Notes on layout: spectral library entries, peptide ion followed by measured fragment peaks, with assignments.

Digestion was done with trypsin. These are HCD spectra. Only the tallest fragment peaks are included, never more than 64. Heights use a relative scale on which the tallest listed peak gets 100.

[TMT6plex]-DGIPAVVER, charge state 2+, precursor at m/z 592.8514
110.072 | 7
112.088 | 10 <R-NH3 immonium>
115.088 | 7
116.072 | 13
136.078 | 3
141.104 | 11 <int(PA-CO)>
143.119 | 4
158.094 | 16 <y1-NH3>
169.099 | 41 <int(PA)>
171.150 | 4 <int(VV-CO)>
172.073 | 3
175.121 | 100 <y1>
175.156 | 3
176.160 | 5
186.127 | 3
186.155 | 6
188.161 | 7
199.147 | 3 <int(VV)>
201.126 | 3 <int(VE-CO)>
229.120 | 10 <int(VE)>
230.172 | 56 <whole tag>
240.172 | 4
248.183 | 11
252.102 | 3
268.167 | 47 <int(GIP)>
269.126 | 13
273.214 | 13
287.137 | 13 <y2-NH3>
304.164 | 7 <y2>
306.683 | 7
339.240 | 7
345.200 | 38 <b1>
351.203 | 3
358.229 | 6
367.238 | 13 <int(PAVV)>
374.228 | 9 <a2>
376.282 | 5
386.206 | 9 <y3-NH3>
391.736 | 3
402.222 | 50 <b2>
487.312 | 45 <a3>
496.279 | 6 <int(PAVVE)>
497.301 | 3 <b3-H2O>
502.306 | 3 <y4>
515.307 | 88 <b3>
573.340 | 3 <y5>
583.845 | 4 <prec-H2O^2>
612.364 | 7 <b4>
653.370 | 11 <y6-NH3>
655.405 | 9 <a5>
670.393 | 42 <y6>
683.398 | 62 <b5>
754.473 | 9 <a6>
782.466 | 35 <b6>
809.498 | 3
811.501 | 3
840.501 | 57 <y8>
881.539 | 8 <b7>
955.533 | 10
1009.559 | 4
1010.569 | 8
1025.580 | 3
1026.572 | 18
1027.565 | 33
Reliability: 0.99

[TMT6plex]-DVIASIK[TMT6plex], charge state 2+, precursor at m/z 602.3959
110.072 | 3
155.127 | 2
157.134 | 2
158.138 | 2
173.152 | 4
175.121 | 5
175.158 | 4
176.161 | 9
186.090 | 3
186.155 | 7
188.162 | 12
218.152 | 3
219.149 | 4
230.172 | 100 <whole tag>
248.183 | 9
273.214 | 14
285.159 | 3
287.139 | 2
289.210 | 8
299.172 | 2
317.205 | 22 <a1>
345.200 | 72 <b1>
376.280 | 52 <y1>
388.280 | 6
416.275 | 33 <a2>
443.287 | 3
444.271 | 47 <b2>
452.268 | 3
473.297 | 7
489.365 | 25 <y2>
490.328 | 4
529.361 | 7 <a3>
551.309 | 3
556.367 | 2
557.356 | 32 <b3>
573.362 | 7
576.398 | 19 <y3>
592.906 | 2
593.393 | 6 <prec-H2O^2>
600.407 | 3
628.393 | 25 <b4>
647.435 | 22 <y4>
686.447 | 4
687.436 | 4
697.412 | 7 <b5-H2O>
714.440 | 11
715.427 | 17 <b5>
760.520 | 13 <y5>
787.532 | 8
810.502 | 5 <b6-H2O>
827.526 | 5
828.516 | 7 <b6>
845.533 | 2
846.525 | 3
859.590 | 9 <y6>
886.598 | 4
887.619 | 2
973.640 | 4
974.623 | 7
1027.660 | 2
1029.661 | 3
1044.680 | 7
1045.667 | 24
1046.665 | 34
Reliability: 0.99

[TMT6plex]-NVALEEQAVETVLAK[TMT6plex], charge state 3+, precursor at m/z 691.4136
101.072 | 7 <Q immonium>
102.056 | 16 <E immonium>
120.082 | 4
143.119 | 5 <int(VA-CO)>
171.114 | 3 <int(VA)>
175.121 | 9
195.078 | 5
200.105 | 3 <int(QA)>
201.125 | 5 <int(TV)>
213.089 | 8
229.121 | 6 <int(VE)>
230.172 | 16 <whole tag>
240.100 | 11 <int(EQ-H2O)>
241.084 | 4 <int(EE-H2O)>
243.136 | 3 <int(LE)>
257.664 | 3
258.110 | 14 <int(EQ)>
259.095 | 9 <int(EE)>
312.157 | 14 <int(VET-H2O)>
314.208 | 7 <int(TVL)>
330.169 | 3 <int(VET)>
345.200 | 3
369.143 | 5 <int(EEQ-H2O)>
376.279 | 56 <y1>
378.730 | 16
383.199 | 4
387.154 | 4 <int(EEQ)>
435.276 | 11
443.250 | 32
447.317 | 85 <y2>
451.765 | 7
474.245 | 7
498.276 | 4
507.282 | 23
514.324 | 30 <b3>
533.796 | 4
542.298 | 3
542.800 | 83
559.398 | 4
560.402 | 100 <y3>
587.328 | 6
592.336 | 24
627.409 | 46 <b4>
659.472 | 20 <y4>
698.378 | 7
707.386 | 3
747.906 | 4
756.452 | 55 <b5>
760.519 | 19 <y5>
871.555 | 6 <y6-H2O>
885.497 | 27 <b6>
889.563 | 17 <y6>
902.510 | 3
946.479 | 9
988.628 | 4 <y7>
1013.555 | 24 <b7>
1036.555 | 3
1067.579 | 3
1084.594 | 38 <b8>
1183.665 | 10 <b9>
1223.633 | 3
1224.615 | 3
1226.627 | 4
1395.746 | 4 <b11-H2O>
Reliability: 0.99

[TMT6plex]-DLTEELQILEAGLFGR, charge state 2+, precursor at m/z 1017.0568
101.071 | 5 <Q immonium>
112.087 | 7 <R-NH3 immonium>
116.070 | 5
120.081 | 17 <F immonium>
158.092 | 13 <y1-NH3>
175.119 | 28 <y1>
176.159 | 5
186.153 | 5
188.160 | 9
197.128 | 4
215.114 | 9 <y2-NH3>
230.170 | 42 <whole tag>
231.098 | 4 <int(TE)>
232.140 | 9 <y2>
242.149 | 22 <int(LQ)>
243.133 | 7 <int(EL)>
248.180 | 5
259.092 | 5 <int(EE)>
273.211 | 24
345.197 | 100 <b1>
353.182 | 7 <int(ELQ-H2O)>
355.233 | 6 <int(LQI)>
360.139 | 7 <int(TEE)>
362.182 | 17 <y3-NH3>
371.192 | 11 <int(ELQ)>
376.277 | 6
379.208 | 8 <y3>
430.286 | 20 <a2>
458.281 | 30 <b2>
465.753 | 7
473.225 | 6 <int(LTEE)>
484.276 | 5 <int(ELQI)>
492.290 | 5 <y4>
515.299 | 6
531.334 | 8 <a3>
541.318 | 5 <b3-H2O>
549.315 | 11 <y5>
559.329 | 25 <b3>
586.319 | 6
620.351 | 41 <y6>
660.377 | 11 <a4>
688.371 | 34 <b4>
749.393 | 10 <y7>
789.419 | 11 <a5>
817.413 | 65 <b5>
862.476 | 14 <y8>
902.506 | 5 <a6>
930.498 | 28 <b6>
947.527 | 8
975.564 | 10 <y9>
1008.055 | 5 <prec-H2O^2>
1008.552 | 8 <prec-NH3^2>
1030.563 | 6 <a7>
1058.555 | 40 <b7>
1086.594 | 5 <y10-NH3>
1103.623 | 13 <y10>
1171.640 | 12 <b8>
1216.704 | 18 <y11>
1345.753 | 9 <y12>
1475.805 | 5
1575.840 | 6 <y14>
1688.902 | 8
1875.979 | 4
1876.975 | 7
Reliability: 0.90